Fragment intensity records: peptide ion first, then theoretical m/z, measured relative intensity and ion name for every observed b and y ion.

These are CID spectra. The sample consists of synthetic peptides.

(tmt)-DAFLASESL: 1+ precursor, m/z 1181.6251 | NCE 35
345.1971 80 b1
416.2343 160 b2
563.3027 529 b3
619.3297 10 y6
676.3867 759 b4
747.4238 889 b5
766.3981 10 y7
834.4559 440 b6
837.4352 10 y8
963.4985 999 b7
1050.5305 749 b8

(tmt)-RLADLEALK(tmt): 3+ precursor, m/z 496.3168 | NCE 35
193.6393 20 b1++
285.6999 20 b3++
343.2133 999 b4++
376.2757 190 y1
399.7554 70 b5++
464.2767 360 b6++
489.3598 120 y2
499.3554 40 b2
556.3373 50 b8++
560.3969 180 y3
570.3925 10 b3
685.4194 30 b4
689.4395 50 y4
798.5035 10 b5
802.5236 260 y5
927.5461 20 b6
998.5832 10 b7

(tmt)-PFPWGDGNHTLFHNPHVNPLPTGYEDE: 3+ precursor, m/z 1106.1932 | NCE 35
474.2914 86 b2
612.2148 17 y5
619.3012 34 b9++
669.8251 86 b10++
713.2625 34 y6
726.3671 86 b11++
734.3412 17 y13++
757.4235 52 b4
791.3626 69 y14++
799.9013 103 b12++
810.3152 672 y7
814.4449 34 b5
859.8921 86 y15++
868.4308 121 b13++
923.3993 86 y8
925.4522 534 b14++
929.4719 482 b6
933.4263 34 y16++
973.9786 69 b15++
986.4933 34 b7
989.9683 34 y17++
1020.4520 310 y9
1040.4922 69 y18++
1042.5081 431 b16++
1092.0422 190 b17++
1134.4950 172 y10
1149.0637 568 b18++
1194.5538 224 y21++
1197.5901 103 b19++
1233.5634 34 y11
1237.5952 69 b9
1254.1322 999 b20++
1280.5780 17 y23++
1338.6428 17 b10
1370.6223 86 y12
1422.1440 69 y25++
1451.7269 52 b11
1463.2247 34 b24++
1467.6750 190 y13
1581.7180 52 y14
1598.7953 52 b12
1718.7769 86 y15
1735.8542 34 b13
1849.8972 52 b14
1865.8453 52 y16

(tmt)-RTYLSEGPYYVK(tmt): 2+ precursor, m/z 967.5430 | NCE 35
376.2757 687 y1
386.2713 125 b1
475.3441 250 y2
638.4075 312 y3
648.8429 125 b9++
730.3746 250 b10++
763.4664 125 b4
779.9088 125 b11++
801.4708 62 y4
850.4984 187 b5
898.5236 187 y5
955.5450 999 y6
979.5410 749 b6
1036.5625 125 b7
1084.5876 62 y7
1171.6196 250 y8
1284.7037 125 y9
1296.6786 187 b9
1447.7671 125 y10
1459.7419 187 b10
1548.8147 187 y11
1558.8103 437 b11

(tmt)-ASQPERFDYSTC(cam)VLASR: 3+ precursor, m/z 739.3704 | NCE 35
273.1739 10 y5++
301.2073 30 b1
333.1881 20 y3
388.2393 30 b2
446.2722 40 y4
447.2291 10 y8++
449.7508 100 b6++
516.2979 160 b3
523.2850 20 b7++
545.3406 20 y5
580.7985 999 b8++
613.3507 10 b4
659.8085 20 y11++
662.3302 60 b9++
705.3712 60 y6
705.8462 60 b10++
742.3933 30 b5
756.3701 40 b11++
802.3803 10 y13++
806.4189 60 y7
836.3854 160 b12++
850.9067 90 y14++
885.9196 110 b13++
893.4509 90 y8
914.9360 30 y15++
942.4616 100 b14++
958.4520 100 y16++
977.9802 120 b15++
1021.4962 110 b16++
1045.5629 20 b7
1056.5143 450 y9
1171.5413 40 y10
1318.6096 60 y11

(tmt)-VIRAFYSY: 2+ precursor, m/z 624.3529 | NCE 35
182.0812 30 y1
269.1132 110 y2
329.2386 100 b1
335.2341 40 b4++
403.6952 10 y6++
408.7683 100 b5++
432.1765 40 y3
442.3227 70 b2
460.2372 30 y7++
490.3000 210 b6++
533.8160 999 b7++
579.2449 60 y4
598.4238 50 b3
669.4609 30 b4
806.3832 40 y6
816.5293 50 b5
919.4672 170 y7
979.5927 70 b6
1066.6246 50 b7

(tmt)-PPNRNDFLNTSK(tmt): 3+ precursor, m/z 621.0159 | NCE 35
347.7135 40 b4++
376.2757 110 y1
404.7350 40 b5++
462.2485 999 b6++
463.3078 170 y2
527.2925 30 y7++
535.7827 140 b7++
538.3187 40 b3
564.3555 180 y3
584.3140 30 y8++
592.3247 170 b8++
649.3462 100 b9++
662.3646 30 y9++
678.3984 200 y4
694.4198 50 b4
699.8700 60 b10++
719.3860 20 y10++
743.3860 40 b11++
767.9124 160 y11++
791.4824 90 y5
808.4627 30 b5
923.4896 30 b6
938.5508 380 y6
1053.5778 50 y7
1070.5581 20 b7
1167.6207 30 y8
1183.6421 20 b8

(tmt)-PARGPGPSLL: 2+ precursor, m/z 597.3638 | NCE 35
245.1860 40 y2
327.2230 20 b1
354.7213 20 b5++
383.2321 130 b6++
398.2601 130 b2
429.2708 80 y4
431.7585 70 b7++
434.2560 40 y9++
475.2745 779 b8++
486.2922 20 y5
531.8165 999 b9++
554.3612 230 b3
583.3450 220 y6
611.3827 70 b4
640.3665 150 y7
765.4569 80 b6
796.4676 70 y8
867.5047 80 y9
949.5417 80 b8
1062.6257 20 b9

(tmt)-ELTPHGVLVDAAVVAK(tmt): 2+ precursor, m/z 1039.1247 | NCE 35
359.2128 220 b1
376.2757 180 y1
447.3128 260 y2
472.2969 250 b2
538.8187 60 b8++
546.3813 290 y3
573.3445 739 b3
588.3529 30 b9++
645.4497 250 y4
670.3973 30 b4
681.3849 150 b11++
704.4297 60 y12++
716.4868 260 y5
752.9561 120 y13++
766.4377 70 b13++
787.5239 809 y6
803.4799 10 y14++
807.4562 240 b5
815.9719 40 b14++
851.4905 30 b15++
860.0220 90 y15++
864.4777 190 b6
902.5508 400 y7
963.5461 370 b7
1001.6193 260 y8
1076.6301 190 b8
1114.7034 450 y9
1175.6986 200 b9
1213.7717 110 y10
1270.7932 380 y11
1290.7255 579 b10
1361.7626 80 b11
1407.8522 120 y12
1432.7998 130 b12
1504.9049 999 y13
1531.8682 180 b13
1605.9525 90 y14
1630.9365 150 b14
1701.9736 80 b15
1719.0366 60 y15

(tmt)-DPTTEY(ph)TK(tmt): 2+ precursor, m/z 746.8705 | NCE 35
345.1971 999 b1
376.2757 220 y1
425.2015 70 y4++
442.2499 20 b2
477.3234 40 y2
526.2491 70 y6++
543.2976 120 b3
574.7755 60 y7++
644.3453 50 b4
720.3531 290 y3
773.3879 100 b5
849.3957 10 y4
950.4434 100 y5
1016.4175 60 b6
1051.4910 40 y6
1117.4652 50 b7
1148.5438 699 y7